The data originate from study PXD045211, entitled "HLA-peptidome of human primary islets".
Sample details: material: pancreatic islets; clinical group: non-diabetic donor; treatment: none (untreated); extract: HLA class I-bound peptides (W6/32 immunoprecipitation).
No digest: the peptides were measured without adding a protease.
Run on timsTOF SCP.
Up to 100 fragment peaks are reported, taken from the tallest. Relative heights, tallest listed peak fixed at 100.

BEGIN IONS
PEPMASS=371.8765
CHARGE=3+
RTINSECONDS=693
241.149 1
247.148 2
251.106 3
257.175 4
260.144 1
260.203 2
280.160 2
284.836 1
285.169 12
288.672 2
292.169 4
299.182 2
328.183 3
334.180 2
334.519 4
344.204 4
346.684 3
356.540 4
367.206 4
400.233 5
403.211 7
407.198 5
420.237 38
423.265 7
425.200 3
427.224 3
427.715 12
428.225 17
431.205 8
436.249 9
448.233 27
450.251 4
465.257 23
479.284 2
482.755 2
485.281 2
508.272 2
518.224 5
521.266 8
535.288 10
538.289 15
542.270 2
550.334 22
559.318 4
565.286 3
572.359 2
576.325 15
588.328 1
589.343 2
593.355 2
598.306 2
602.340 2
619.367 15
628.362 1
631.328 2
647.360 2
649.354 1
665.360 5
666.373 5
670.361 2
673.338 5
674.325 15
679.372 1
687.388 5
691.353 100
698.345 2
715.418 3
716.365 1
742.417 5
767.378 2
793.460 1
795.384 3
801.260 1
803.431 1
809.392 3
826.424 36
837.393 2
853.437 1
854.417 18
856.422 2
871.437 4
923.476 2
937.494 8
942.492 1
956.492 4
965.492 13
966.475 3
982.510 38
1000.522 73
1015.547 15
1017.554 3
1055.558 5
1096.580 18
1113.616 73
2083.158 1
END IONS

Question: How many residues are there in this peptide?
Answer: Length: 8 residues.

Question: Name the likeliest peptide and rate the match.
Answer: RQYKDYKI
Chance of being right: 99%

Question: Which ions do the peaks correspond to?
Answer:
- a2, 257.175
- y2, 260.203
- b4-NH3²⁺, 280.160
- b2, 285.169
- b4²⁺, 288.672
- YK internal, 292.169
- YKD internal, 407.198
- a3, 420.237
- y3, 423.265
- b6²⁺, 427.715
- b3-NH3, 431.205
- b3, 448.233
- b7-H2O²⁺, 482.755
- y4-NH3, 521.266
- KDYK internal, 535.288
- y4, 538.289
- b4, 576.325
- y5-NH3, 649.354
- y5, 666.373
- b5-H2O, 673.338
- b5-NH3, 674.325
- b5, 691.353
- a6, 826.424
- b6-NH3, 837.393
- b6, 854.417
- b7-NH3, 965.492
- b7, 982.510
- parent, 1113.616

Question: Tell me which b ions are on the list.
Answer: b2, b3, b4, b5, b6 and b7.

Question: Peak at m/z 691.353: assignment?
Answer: For m/z 691.353, the assignment is b5: the first 5 residues (RQYKD), charge 1+.

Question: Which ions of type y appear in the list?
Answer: y2, y3, y4 and y5.

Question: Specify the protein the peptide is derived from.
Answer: Protein arginine N-methyltransferase 1 (PRMT1, Q99873), residues 206 to 213.